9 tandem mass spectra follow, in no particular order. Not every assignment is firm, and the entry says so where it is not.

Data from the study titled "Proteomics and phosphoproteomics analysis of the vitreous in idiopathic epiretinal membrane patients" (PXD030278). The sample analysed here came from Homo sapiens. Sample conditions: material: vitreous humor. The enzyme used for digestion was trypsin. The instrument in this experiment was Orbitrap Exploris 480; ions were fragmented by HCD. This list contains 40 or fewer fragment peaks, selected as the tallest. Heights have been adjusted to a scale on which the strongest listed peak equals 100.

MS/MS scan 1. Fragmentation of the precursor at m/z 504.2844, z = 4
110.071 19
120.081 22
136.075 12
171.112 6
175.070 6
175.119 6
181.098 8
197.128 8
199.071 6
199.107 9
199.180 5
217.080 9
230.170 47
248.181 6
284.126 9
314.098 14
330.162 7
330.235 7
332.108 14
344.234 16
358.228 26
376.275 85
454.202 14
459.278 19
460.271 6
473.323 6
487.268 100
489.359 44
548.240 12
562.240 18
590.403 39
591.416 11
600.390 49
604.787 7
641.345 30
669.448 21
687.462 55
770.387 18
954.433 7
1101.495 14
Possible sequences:
  [+229.1629]-QEPGEN[+0.9840]SEILPTLK[+229.1629] 85%
Molecular formula: C83[13C]8H150N18[15N]2O30; Intensity explained: 73%; Bonds covered: 9 of 13; Order not shown by the fragments: P3-G4, N6-E8
Fragment assignments:
171.112  internal-PT-CO
181.098  internal-PT-H2O
199.071  internal-SE-H2O
199.107  internal-PT
217.080  internal-SE
230.170  whole tag
314.098  internal-EN[+0.9840]S-H2O
330.162  internal-SEI
330.235  a1
332.108  internal-EN[+0.9840]S
344.234  y4^2
358.228  b1
376.275  y1
459.278  a2
487.268  b2
489.359  y2
590.403  y3
641.345  b4
669.448  y4-H2O
687.462  y4
770.387  b5
954.433  b7-H2O
1101.495  b8

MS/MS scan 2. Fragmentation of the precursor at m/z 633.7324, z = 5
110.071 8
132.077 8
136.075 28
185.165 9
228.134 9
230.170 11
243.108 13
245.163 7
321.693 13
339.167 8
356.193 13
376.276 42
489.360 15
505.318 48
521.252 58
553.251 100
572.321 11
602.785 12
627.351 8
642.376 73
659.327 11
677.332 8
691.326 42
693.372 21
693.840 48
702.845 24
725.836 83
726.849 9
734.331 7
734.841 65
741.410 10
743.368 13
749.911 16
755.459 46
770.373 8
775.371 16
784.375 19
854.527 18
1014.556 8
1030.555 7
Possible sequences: unknown

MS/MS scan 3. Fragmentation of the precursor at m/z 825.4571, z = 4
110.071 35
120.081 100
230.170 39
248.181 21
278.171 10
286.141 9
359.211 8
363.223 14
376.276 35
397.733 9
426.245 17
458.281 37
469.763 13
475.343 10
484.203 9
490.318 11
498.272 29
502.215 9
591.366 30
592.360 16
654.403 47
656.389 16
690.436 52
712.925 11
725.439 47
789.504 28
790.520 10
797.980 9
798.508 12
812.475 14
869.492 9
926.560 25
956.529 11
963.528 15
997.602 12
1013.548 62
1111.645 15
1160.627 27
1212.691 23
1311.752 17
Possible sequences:
  [+229.1629]-EVPVASGSGFIVSEDGLIVTNAHVVTNK[+229.1629] with an M+1 precursor 99%
Molecular formula: C141[13C]8H243N35[15N]2O46; Intensity explained: 81%; Bonds covered: 22 of 27; Order not shown by the fragments: P3-V4, I11-V12, S13-D15, G16-L17
Fragment assignments:
110.071  imm(H)
120.081  imm(F)
230.170  whole tag
286.141  internal-DGL
359.211  b1
376.276  y1
458.281  b2
490.318  y2
591.366  y3
654.403  b4
656.389  y10^2
690.436  y4
712.925  y11^2
725.439  b5
789.504  y5
797.980  y13^2
812.475  b6
869.492  b7
926.560  y6
956.529  b8
963.528  y16^2
997.602  y7
1013.548  b9
1111.645  y8
1160.627  b10
1212.691  y9
1311.752  y10

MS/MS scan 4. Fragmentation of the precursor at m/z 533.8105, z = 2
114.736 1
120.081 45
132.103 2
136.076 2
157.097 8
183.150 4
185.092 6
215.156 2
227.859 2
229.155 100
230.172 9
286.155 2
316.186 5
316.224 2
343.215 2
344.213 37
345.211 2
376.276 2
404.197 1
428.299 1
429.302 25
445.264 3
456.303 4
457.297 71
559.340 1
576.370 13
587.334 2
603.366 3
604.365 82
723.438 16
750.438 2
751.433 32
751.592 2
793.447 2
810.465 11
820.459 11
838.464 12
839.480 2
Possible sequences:
  [+229.1629]-NIFFSPL 98%
Molecular formula: C50[13C]4H80N9[15N]O12; Intensity explained: 92%; Bonds covered: 6 of 6; Order not shown by the fragments: none
Fragment assignments:
120.081  imm(F)
132.103  y1
157.097  internal-SP-CO
185.092  internal-SP
229.155  y2
230.172  whole tag
316.186  y3
344.213  b1
429.302  a2
457.297  b2
576.370  a3
587.334  b3-NH3
604.365  b3
723.438  a4
751.433  b4
810.465  a5
820.459  b5-H2O
838.464  b5

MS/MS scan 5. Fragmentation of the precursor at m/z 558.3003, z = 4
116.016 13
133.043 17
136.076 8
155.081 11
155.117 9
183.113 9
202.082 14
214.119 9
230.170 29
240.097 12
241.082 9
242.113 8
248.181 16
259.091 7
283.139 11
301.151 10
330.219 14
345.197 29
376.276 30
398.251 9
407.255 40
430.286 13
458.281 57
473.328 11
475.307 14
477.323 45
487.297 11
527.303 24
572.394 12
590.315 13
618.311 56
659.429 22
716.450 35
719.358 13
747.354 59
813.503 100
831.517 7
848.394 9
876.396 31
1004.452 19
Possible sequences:
  [+229.1629]-DIC[+57.0215]EEQVNSLPGS[-18.0106]ITK[+229.1629] 75%
Fragment assignments:
133.043  imm(C(cam))
155.081  internal-PG
155.117  internal-S[-18.0106]I-CO
183.113  internal-S[-18.0106]I
202.082  internal-NS
214.119  internal-VN
230.170  whole tag
241.082  internal-EE-H2O
259.091  internal-EE
283.139  internal-VNS-H2O
301.151  internal-VNS
330.219  y4^2
345.197  b1
376.276  y1
398.251  y6-H2O^2
407.255  y6^2
430.286  a2
458.281  b2
477.323  y2
572.394  y3-H2O
590.315  a3
618.311  b3
659.429  y4
716.450  y5
719.358  a4
747.354  b4
813.503  y6
876.396  b5
1004.452  b6

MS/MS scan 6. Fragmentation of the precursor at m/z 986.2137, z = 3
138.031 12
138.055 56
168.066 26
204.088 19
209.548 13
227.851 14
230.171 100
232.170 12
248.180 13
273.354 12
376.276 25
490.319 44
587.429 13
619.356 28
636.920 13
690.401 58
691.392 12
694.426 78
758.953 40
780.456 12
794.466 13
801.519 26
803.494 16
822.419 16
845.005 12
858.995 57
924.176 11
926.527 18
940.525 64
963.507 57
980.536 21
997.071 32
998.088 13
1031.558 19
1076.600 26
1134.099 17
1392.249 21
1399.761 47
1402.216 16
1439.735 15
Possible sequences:
  [+229.1629]-K[+229.1629]VDK[+229.1629]NDEAEYIC[+57.0215]IAENK[+229.1629] with an M+1 precursor 99%
Molecular formula: C118[13C]16H219N27[15N]4O40S; Intensity explained: 63%; Bonds covered: 14 of 16; Order not shown by the fragments: V2-D3, K4-N5
Fragment assignments:
230.171  whole tag
376.276  y1
490.319  y2
587.429  b1
619.356  y3
636.920  b5^2
690.401  y4
694.426  b6^2
758.953  b7^2
794.466  b8^2
801.519  b3
803.494  y5
858.995  b9^2
940.525  b10^2
963.507  y6
997.071  b11^2
1076.600  y7
1439.735  y10

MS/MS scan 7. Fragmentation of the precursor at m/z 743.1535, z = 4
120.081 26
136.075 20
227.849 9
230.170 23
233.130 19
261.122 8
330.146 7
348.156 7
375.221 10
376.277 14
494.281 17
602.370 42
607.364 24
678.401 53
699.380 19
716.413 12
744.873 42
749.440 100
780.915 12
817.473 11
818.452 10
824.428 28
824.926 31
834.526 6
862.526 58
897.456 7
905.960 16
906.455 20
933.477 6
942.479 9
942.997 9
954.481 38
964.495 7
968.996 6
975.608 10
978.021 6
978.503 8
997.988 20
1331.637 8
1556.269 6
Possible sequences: no reliable match

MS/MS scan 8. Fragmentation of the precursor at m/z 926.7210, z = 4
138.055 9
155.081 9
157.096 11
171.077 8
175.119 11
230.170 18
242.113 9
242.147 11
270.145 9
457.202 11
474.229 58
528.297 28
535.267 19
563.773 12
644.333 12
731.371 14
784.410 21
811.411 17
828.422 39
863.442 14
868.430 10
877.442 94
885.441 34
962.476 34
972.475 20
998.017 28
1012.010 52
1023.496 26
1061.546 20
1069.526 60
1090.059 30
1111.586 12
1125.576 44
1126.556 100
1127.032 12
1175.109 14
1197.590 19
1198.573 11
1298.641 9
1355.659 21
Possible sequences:
  [+229.1629]-GPSGP[+15.9949]P[+15.9949]GP[+15.9949]DGNK[+229.1629]GEP[+15.9949]GVVGAVGTAGPSGPSGLP[+15.9949]GER 70%
Fragment assignments:
155.081  internal-GP
157.096  internal-GV
171.077  internal-GP[+15.9949]
175.119  y1
230.170  whole tag
242.113  internal-PSG
270.145  internal-P[+15.9949]GV
457.202  y4-NH3
474.229  y4
528.297  b4
535.267  y11^2
563.773  y12^2
644.333  y6
731.371  y7
784.410  b12^2
811.411  b7
828.422  y8
877.442  b14^2
885.441  y9
962.476  b16^2
972.475  y10
1012.010  b17^2
1061.546  b18^2
1069.526  y11
1090.059  b19^2
1125.576  b20^2
1126.556  y12
1175.109  b21^2
1197.590  y13
1298.641  y14
1355.659  y15

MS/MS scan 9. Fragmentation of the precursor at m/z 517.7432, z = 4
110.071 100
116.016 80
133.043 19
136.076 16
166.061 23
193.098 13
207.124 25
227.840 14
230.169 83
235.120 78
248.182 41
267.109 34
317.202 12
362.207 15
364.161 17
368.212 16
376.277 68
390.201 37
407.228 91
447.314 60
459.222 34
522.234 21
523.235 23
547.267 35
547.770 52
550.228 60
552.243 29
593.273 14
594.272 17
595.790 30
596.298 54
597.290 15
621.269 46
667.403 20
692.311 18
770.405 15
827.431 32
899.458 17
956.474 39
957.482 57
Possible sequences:
  [+229.1629]-C[+57.0215]C[+57.0215]AAADPH[+57.0215]EC[+57.0215]YAK[+229.1629] 35%
  [+229.1629]-C[+57.0215]C[+57.0215]AAADPHE[+57.0215]C[+57.0215]YAK[+229.1629] 30%
Fragment assignments (best match):
110.071  imm(H)
133.043  imm(C(cam))
136.076  imm(Y)
230.169  whole tag
362.207  a1
376.277  y1
390.201  b1
447.314  y2
522.234  a2
547.267  y6^2
550.228  b2
593.273  a3
595.790  y7^2
621.269  b3
692.311  b4
770.405  y4
899.458  y5